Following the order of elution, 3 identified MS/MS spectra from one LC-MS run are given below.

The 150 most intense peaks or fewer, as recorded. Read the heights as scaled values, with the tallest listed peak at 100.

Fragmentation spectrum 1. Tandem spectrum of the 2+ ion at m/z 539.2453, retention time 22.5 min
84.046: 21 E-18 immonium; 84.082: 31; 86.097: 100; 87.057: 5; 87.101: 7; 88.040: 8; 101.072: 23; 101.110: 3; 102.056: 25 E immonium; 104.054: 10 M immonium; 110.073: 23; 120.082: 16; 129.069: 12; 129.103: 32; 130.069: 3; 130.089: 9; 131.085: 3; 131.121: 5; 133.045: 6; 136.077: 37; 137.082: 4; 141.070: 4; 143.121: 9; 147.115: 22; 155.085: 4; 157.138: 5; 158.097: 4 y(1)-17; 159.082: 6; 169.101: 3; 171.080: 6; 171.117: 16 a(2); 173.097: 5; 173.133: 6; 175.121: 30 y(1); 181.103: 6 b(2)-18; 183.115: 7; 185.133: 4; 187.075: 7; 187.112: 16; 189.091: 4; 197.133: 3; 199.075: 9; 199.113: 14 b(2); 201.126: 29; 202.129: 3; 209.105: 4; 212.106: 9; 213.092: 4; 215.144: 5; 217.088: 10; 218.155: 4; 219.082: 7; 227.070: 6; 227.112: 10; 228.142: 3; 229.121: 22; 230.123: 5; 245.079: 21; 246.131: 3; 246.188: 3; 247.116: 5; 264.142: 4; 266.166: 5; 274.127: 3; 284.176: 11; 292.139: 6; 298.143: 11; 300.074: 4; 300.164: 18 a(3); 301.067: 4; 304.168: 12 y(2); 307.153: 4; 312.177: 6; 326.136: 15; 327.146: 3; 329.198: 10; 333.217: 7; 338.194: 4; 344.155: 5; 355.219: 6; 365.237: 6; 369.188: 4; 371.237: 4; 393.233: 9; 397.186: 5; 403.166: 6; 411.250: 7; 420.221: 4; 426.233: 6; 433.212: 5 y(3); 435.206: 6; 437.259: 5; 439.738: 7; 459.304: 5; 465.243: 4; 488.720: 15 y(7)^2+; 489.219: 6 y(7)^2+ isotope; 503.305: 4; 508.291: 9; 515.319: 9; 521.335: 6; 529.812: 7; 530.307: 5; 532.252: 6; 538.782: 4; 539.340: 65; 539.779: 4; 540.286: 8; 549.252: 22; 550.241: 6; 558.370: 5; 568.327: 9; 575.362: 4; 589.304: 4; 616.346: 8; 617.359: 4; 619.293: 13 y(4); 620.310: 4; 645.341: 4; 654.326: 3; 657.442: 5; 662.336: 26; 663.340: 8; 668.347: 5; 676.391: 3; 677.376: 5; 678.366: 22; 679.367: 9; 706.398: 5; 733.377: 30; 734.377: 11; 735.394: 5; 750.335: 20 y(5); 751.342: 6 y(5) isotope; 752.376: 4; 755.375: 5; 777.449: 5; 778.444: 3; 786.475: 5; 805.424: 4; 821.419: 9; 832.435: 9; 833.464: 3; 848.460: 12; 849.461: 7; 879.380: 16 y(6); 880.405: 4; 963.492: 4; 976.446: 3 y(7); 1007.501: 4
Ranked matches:
1. TPEMWEER - 0.90
Chemical formula: C46H68N12O16S | Cleavages seen: 7 of 7 | Protein: Merlin (NF2, P35240) | Precursor neutral mass: 1076.476 Da

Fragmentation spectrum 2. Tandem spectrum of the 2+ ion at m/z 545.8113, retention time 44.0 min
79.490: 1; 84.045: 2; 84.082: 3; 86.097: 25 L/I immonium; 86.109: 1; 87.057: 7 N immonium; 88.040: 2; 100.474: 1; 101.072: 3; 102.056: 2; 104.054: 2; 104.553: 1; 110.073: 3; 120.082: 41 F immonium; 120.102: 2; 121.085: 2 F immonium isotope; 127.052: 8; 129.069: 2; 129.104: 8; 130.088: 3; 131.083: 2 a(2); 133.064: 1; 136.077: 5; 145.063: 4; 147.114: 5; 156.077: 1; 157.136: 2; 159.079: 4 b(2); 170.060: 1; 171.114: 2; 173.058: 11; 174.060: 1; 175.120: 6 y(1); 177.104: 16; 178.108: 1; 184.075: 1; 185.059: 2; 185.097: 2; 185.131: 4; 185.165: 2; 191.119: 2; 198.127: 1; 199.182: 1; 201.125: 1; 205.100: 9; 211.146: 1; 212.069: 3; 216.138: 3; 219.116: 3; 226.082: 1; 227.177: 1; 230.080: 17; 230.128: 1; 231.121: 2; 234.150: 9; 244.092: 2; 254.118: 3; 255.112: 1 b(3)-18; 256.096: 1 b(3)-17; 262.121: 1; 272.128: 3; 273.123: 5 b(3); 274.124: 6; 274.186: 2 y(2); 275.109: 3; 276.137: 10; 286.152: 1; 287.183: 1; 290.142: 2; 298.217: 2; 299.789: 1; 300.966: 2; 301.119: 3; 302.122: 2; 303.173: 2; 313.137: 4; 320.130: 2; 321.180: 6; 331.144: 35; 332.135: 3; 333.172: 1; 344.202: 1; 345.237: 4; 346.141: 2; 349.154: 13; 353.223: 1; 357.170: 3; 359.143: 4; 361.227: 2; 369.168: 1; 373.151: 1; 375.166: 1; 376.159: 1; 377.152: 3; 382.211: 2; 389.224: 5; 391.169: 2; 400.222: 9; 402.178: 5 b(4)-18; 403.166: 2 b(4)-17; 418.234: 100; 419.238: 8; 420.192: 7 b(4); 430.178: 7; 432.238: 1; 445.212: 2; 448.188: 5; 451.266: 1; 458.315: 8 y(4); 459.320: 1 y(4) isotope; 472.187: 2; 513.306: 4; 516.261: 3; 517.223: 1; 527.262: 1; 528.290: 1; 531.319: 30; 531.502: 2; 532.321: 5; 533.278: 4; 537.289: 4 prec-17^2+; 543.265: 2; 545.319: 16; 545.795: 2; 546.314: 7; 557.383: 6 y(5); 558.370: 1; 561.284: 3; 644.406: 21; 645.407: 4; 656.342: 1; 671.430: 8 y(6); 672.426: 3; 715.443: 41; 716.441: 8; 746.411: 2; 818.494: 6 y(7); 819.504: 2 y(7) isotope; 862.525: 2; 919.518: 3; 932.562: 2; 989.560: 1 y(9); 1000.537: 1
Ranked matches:
1. TGNFNVLAVR - 0.95
Chemical formula: C48H79N15O14 | Cleavages seen: 8 of 9 | Protein: Translocating chain-associated membrane protein 1 (TRAM1, Q15629) | Precursor neutral mass: 1089.608 Da

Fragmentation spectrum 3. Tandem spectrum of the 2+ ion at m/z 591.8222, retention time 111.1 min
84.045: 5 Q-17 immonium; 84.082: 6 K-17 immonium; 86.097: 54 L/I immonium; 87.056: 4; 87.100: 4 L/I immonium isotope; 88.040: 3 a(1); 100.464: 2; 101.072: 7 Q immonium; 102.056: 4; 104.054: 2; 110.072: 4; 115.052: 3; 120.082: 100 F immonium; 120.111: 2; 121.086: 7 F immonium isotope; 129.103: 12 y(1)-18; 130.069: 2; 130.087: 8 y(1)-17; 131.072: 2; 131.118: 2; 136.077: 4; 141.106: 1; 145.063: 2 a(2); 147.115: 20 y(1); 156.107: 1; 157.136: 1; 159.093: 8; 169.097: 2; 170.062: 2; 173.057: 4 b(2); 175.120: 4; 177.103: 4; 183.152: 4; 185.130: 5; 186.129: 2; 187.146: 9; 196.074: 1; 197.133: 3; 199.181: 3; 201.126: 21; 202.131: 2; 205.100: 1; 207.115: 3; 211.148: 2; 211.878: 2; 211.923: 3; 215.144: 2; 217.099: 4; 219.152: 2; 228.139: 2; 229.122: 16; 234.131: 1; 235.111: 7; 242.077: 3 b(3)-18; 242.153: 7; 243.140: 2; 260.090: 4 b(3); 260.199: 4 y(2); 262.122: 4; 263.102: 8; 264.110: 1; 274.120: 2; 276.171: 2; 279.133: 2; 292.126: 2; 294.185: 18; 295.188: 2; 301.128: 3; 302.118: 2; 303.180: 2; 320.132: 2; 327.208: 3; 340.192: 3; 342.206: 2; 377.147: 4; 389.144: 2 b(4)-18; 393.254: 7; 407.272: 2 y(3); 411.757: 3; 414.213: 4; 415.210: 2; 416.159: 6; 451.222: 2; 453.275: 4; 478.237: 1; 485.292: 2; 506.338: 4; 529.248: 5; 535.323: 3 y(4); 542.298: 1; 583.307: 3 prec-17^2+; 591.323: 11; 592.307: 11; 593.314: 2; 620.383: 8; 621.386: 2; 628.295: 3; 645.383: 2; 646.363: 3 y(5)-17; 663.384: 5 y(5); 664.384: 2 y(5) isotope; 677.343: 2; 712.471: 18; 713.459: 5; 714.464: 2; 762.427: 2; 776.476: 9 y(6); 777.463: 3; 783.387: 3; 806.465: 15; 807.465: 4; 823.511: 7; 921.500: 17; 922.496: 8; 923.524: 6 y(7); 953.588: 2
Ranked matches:
1. DGSFLQQFLK - 0.95
Chemical formula: C55H83N13O16 | Cleavages seen: 8 of 9 | Protein: SURP and G-patch domain-containing protein 1 (SUGP1, Q8IWZ8) | Precursor neutral mass: 1181.630 Da

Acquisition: Material from Homo sapiens was analysed. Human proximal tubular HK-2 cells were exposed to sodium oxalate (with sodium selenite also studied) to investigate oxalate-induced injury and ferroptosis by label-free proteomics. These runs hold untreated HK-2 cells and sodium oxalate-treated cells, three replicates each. Experimental condition: strain: HK-2; material: cells. Proteins were proteolysed with trypsin. Measured on Q Exactive (HCD).